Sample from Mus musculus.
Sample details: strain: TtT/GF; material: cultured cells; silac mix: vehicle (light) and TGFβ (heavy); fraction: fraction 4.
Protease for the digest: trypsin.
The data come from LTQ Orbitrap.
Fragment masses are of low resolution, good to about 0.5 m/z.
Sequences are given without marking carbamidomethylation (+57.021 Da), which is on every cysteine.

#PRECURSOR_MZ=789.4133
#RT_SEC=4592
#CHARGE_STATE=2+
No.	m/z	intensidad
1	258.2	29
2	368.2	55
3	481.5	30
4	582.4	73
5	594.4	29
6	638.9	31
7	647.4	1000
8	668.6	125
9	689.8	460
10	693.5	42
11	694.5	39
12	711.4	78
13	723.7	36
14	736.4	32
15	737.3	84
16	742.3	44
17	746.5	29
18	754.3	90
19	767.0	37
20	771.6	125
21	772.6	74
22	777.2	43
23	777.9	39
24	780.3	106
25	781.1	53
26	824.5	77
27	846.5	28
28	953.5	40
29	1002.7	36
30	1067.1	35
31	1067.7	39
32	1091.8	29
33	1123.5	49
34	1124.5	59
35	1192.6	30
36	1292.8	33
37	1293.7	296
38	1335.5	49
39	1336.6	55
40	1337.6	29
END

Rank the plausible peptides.
LSYFNELETINTK[Label:13C(6)]
Conf.: almost certain, 99%
Could also be: none in contention

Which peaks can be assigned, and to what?
y3 368.2, y4 481.5, y5 582.4, y11++ 689.8, y6-H2O 693.5, y6 711.4, b6-H2O 736.4, b6-NH3 737.3, b6 754.3, precursor-H2O++ 780.3, y7 824.5, y8 953.5, b10-H2O 1192.6

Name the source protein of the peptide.
Conserved oligomeric Golgi complex subunit 3 (Cog3, Q8CI04), residues 189 to 201.

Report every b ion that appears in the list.
b6.